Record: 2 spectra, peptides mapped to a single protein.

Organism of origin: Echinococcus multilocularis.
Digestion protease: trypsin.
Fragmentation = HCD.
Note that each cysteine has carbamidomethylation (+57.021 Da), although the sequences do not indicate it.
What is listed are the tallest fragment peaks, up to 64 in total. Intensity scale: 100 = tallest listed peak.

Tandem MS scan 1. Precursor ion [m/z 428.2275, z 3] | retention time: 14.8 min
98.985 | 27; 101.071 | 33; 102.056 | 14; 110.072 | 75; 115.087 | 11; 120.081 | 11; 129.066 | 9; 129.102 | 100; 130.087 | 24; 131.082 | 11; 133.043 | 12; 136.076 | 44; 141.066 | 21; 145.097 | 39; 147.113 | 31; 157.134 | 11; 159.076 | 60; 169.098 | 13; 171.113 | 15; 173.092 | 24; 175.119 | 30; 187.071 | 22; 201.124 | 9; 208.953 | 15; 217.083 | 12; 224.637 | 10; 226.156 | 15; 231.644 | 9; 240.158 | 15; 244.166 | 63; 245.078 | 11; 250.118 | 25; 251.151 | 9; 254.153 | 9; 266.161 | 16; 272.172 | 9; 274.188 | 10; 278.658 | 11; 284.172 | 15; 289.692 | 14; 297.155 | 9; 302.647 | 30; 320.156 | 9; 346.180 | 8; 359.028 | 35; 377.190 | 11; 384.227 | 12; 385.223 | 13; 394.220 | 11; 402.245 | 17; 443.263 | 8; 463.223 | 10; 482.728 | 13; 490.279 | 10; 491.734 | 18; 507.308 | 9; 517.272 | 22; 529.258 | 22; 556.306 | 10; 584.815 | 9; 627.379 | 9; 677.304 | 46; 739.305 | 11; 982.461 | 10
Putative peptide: KHQLVCDQVR
How sure: 0.99
Annotated peaks: y(1) at 175.119, y(2) at 274.188, y(3) at 402.245, y(4) at 517.272, y(5) at 677.304, y(7)^3 at 297.155, b(2) at 266.161, b(3) at 394.220, b(4) at 507.308, b(4)^2 at 254.153, y(3)-NH3 at 385.223, b(3)-NH3 at 377.190, b(4)-NH3 at 490.279, imm(Q) at 101.071, imm(H) at 110.072, imm(C(cam)) at 133.043

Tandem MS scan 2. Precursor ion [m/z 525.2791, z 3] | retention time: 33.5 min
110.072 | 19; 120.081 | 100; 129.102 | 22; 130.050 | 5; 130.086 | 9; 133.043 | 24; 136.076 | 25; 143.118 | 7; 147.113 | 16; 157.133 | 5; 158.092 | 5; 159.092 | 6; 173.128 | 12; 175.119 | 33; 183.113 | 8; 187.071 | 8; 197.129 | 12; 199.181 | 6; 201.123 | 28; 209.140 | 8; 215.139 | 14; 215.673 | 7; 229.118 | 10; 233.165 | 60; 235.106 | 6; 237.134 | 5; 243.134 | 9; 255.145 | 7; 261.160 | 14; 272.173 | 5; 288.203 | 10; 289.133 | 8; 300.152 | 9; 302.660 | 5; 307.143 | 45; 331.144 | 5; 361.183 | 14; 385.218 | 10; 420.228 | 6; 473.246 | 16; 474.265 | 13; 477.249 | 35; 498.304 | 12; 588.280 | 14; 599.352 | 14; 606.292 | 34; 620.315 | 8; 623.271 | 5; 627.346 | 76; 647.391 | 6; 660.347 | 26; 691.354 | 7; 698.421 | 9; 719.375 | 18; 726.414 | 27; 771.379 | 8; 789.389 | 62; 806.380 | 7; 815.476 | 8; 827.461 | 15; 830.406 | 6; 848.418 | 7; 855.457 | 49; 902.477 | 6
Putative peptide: IRDLEVEIEGLCK
How sure: 0.99
Annotated peaks: y(1) at 147.113, y(2) at 307.143, y(3) at 420.228, y(4) at 477.249, y(5) at 606.292, y(6) at 719.375, y(7) at 848.418, b(3) at 385.218, b(4) at 498.304, b(5) at 627.346, b(6) at 726.414, b(7) at 855.457, y(1)-H2O at 129.102, y(1)-NH3 at 130.086, y(2)-H2O at 289.133, y(5)-H2O at 588.280, y(7)-H2O at 830.406, a(5) at 599.352, a(6) at 698.421, a(7) at 827.461, int(GLC) at 331.144, imm(C(cam)) at 133.043

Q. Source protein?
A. Alpha actinin sarcomeric (EmuJ_000856100, A0A068Y8Y2).

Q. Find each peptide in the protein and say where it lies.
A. IRDLEVEIEGLCK (581-593), KHQLVCDQVR (635-644).

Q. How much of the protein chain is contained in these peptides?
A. Covered: 23 of 958 residues = 2%.